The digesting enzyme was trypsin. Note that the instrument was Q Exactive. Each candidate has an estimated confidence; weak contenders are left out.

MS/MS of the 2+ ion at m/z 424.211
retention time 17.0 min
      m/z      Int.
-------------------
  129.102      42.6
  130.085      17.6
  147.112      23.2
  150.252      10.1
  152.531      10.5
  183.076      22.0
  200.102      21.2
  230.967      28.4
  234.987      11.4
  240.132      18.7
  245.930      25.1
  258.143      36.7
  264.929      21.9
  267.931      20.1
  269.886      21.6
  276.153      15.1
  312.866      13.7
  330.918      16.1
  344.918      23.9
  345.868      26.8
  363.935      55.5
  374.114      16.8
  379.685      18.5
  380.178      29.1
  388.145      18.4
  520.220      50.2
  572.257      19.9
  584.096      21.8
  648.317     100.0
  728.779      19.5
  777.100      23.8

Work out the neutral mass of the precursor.
In daltons, 846.407, from (m/z − 1.00728) × 2.

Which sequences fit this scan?
AQKDEEK
Confidence: 98%
Alternatives: nothing close

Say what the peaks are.
129.10: y1-18
130.09: y1-17
147.11: y1
183.08: b2-17
200.10: b2
258.14: y2-18
276.15: y2
374.11: int(DEE)
379.69: y6-18^2
380.18: y6-17^2
520.22: y4
572.26: b5
648.32: y5

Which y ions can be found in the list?
y1, y2, y4 and y5.

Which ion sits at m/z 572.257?
What appears at m/z 572.257 is b5, namely the first 5 residues (AQKDE), charge 1+.

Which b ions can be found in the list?
b2 and b5.